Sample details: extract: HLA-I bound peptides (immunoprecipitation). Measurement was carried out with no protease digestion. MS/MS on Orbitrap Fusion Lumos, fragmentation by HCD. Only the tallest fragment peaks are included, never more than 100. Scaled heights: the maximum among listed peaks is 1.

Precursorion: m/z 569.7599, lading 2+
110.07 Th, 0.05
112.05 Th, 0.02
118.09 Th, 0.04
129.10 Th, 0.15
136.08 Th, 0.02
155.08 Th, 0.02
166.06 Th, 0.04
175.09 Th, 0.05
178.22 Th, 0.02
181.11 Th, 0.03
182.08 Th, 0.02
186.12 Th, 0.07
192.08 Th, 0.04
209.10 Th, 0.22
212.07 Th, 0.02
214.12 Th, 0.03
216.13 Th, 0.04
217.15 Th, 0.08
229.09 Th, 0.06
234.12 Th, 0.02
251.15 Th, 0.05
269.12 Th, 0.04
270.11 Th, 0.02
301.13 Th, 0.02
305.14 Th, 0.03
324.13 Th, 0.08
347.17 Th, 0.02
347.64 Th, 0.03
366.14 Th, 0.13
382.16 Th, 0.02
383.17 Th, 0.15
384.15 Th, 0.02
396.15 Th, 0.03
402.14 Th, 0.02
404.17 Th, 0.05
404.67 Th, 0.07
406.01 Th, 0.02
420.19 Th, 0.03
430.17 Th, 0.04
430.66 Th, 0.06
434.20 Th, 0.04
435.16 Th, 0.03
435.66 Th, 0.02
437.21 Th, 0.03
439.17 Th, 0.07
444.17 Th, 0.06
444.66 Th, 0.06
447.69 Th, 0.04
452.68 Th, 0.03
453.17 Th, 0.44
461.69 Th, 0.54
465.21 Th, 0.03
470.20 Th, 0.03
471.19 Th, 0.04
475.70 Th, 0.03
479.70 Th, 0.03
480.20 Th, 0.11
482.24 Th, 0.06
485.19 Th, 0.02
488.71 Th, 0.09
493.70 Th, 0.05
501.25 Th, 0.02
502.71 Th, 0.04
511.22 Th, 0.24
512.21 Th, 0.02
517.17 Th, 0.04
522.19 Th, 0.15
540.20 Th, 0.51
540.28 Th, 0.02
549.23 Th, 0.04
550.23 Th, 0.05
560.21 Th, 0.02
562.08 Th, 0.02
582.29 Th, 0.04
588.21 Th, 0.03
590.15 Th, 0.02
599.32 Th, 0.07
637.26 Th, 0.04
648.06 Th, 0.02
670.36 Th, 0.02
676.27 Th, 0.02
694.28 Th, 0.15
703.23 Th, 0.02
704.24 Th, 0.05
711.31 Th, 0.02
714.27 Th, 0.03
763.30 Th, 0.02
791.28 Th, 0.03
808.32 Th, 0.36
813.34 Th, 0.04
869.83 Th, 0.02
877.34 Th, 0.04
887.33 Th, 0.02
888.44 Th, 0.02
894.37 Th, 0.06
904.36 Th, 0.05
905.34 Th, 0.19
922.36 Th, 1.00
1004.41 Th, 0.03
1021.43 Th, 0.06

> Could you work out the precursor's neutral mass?
Computed: 1137.505 Da. Method: (m/z − 1.00728) × 2.

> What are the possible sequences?
AHDESPGNNVV
Confidence: 99%

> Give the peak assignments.
| m/z | ion |
|---|---|
| 922.36 | b9 |
| 461.69 | b9++ |
| 540.20 | b5 |
| 453.17 | b4 |
| 808.32 | b8 |
| 511.22 | b10++ |
| 209.10 | b2 |
| 905.34 | b9-NH3 |
| 694.28 | b7 |
| 522.19 | b5-H2O |
| 383.17 | PGNN internal |
| 324.13 | b3 |
| 217.15 | y2 |
| 186.12 | NV-CO internal |
| 404.67 | b8++ |
| 599.32 | y6 |
| 894.37 | a9 |
| 1021.43 | b10 |
| 482.24 | PGNNV internal |
| 229.09 | NN internal |
| 904.36 | b9-H2O |
| 110.07 | imm(H) |
| 502.71 | b10-NH3++ |
| 582.29 | y6-NH3 |
| 637.26 | b6 |
| 269.12 | PGN internal |
| 118.09 | y1 |
| 181.11 | a2 |
| 452.68 | b9-H2O++ |
| 347.64 | b7++ |
| 435.16 | b4-H2O |
| 1004.41 | b10-NH3 |
| 214.12 | NV internal |
| 396.15 | b8-NH3++ |
| 155.08 | PG internal |
| 676.27 | b7-H2O |

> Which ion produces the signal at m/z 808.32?
The signal at m/z 808.32 corresponds to b8, namely the first 8 residues (AHDESPGN), charge 1+.

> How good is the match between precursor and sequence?
The theoretical m/z is 569.7598, which gives an error of +0.2 ppm.

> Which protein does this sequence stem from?
Ras-related protein Rab-11B (RAB11B, Q15907), residues 186 to 196.